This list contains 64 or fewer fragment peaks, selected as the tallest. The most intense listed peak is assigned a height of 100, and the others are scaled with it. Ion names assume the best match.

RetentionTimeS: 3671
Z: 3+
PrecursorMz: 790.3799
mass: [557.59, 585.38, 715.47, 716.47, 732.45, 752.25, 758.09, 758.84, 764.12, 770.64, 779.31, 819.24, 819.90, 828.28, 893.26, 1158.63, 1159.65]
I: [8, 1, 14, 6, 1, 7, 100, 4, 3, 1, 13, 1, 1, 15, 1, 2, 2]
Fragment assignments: 557.59 y9++, 585.38 y5, 715.47 b4, 716.47 b4 iso1, 758.09 precursor-H3PO4+++, 779.31 y12++ or y13-H3PO4++, 828.28 y13++, 1158.63 b8-H3PO4
Candidates, best first:
- [TMT6plex]-LQEDPNYS[Phospho]PQRFPNAQR	0.85
Mass error: +0.6 ppm | Matched intensity: 88% | Bond coverage: 3 of 16 | Protein: Large proline-rich protein BAG6 (BAG6, P46379) | Location: 1110-1126 | Species: Homo sapiens | Order not fixed by the main ion series: L1-D4, P5-S8, P9-F12, P13-R17

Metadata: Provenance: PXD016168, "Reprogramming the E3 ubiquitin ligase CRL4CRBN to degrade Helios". The sample was obtained from Homo sapiens. Proteins were digested with trypsin. How were the spectra acquired? On Orbitrap Fusion Lumos, using CID. MS2 resolution: low (0.5 m/z tolerance).